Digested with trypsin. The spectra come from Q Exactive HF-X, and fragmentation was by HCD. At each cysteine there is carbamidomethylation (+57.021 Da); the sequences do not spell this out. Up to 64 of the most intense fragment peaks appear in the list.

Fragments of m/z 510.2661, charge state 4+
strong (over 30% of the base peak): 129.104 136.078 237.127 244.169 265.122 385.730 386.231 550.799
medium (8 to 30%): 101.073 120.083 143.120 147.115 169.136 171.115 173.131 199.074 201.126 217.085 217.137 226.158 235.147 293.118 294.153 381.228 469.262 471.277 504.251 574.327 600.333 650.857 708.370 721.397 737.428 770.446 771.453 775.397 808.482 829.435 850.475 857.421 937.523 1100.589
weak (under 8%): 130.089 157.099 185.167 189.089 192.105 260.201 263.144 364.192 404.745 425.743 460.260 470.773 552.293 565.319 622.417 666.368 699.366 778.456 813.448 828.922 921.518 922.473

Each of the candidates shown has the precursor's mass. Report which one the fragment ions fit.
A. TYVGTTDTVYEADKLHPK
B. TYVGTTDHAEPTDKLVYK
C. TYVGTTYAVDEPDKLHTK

Choose A, TYVGTTDTVYEADKLHPK.

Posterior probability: 99%
Ion assignments: a2 at 237.127, y2 at 244.169, b2 at 265.122, Y immonium at 136.078, y9(2+) at 550.799, y1-18 at 129.104, int(TV-28) at 173.131, y7 at 808.482, y9 at 1100.589, y1 at 147.115, y10(2+) at 600.333, int(YV-28) at 235.147, int(TV) at 201.126, int(YE) at 293.118, y11(2+) at 650.857, y8 at 937.523, y2-18 at 226.158, int(TD) at 217.085, y3 at 381.228, y12(2+) at 708.370, y8(2+) at 469.262, b5-18 at 504.251, int(TD-18) at 199.074, int(YV) at 263.144, b3 at 364.192, int(VG) at 157.099, y1-17 at 130.089, y5 at 622.417, y7(2+) at 404.745, y12-18(2+) at 699.366, y8-18(2+) at 460.260, y15-18(2+) at 828.922, int(TD-28) at 189.089